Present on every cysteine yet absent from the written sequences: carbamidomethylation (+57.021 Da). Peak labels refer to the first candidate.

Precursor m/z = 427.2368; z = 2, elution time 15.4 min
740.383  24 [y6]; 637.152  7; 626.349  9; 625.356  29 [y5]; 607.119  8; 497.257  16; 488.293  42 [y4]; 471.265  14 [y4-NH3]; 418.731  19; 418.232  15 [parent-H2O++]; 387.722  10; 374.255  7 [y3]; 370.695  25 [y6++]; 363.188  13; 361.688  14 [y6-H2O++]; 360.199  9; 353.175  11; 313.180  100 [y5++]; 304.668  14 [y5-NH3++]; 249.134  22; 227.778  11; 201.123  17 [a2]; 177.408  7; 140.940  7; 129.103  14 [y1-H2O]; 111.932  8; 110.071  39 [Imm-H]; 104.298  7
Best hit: LDHNRAK
Assignment confidence: 0.95
Mods: none
Molecular formula: C35H60N14O11
Calculated monoisotopic mass: 852.4566 Da
Mass error: +2.9 ppm
Share of listed intensity explained: 69%
Protein match: Malate dehydrogenase, cytoplasmic (Mdh1, P14152)
Position in protein: 158-164
Organism: Mus musculus
Neutral mass: 852.459 Da

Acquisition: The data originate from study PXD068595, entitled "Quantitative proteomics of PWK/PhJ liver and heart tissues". Sample from Mus musculus. The enzyme used for digestion was trypsin. Peptides were fragmented with HCD and the spectra were recorded on Orbitrap Exploris 480.